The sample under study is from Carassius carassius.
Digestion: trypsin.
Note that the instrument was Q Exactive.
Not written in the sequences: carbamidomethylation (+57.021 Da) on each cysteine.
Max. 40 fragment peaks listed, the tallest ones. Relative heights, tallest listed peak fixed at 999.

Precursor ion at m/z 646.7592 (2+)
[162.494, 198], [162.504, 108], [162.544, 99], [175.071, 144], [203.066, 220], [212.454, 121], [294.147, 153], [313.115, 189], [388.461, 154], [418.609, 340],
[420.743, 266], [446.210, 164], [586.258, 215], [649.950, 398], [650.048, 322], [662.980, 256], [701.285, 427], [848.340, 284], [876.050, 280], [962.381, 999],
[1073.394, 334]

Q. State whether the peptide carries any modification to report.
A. Yes, modified as follows: oxidation on M9.

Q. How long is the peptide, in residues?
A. Number of residues: 10.

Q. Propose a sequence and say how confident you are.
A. {"DSQNFDEYM[+15.9949]K": 0.99}

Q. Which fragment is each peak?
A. y(2) at 294.147; y(4) at 586.258; y(5) at 701.285; y(6) at 848.340; y(7) at 962.381; b(2) at 203.066; b(3)-H2O at 313.115; a(2) at 175.071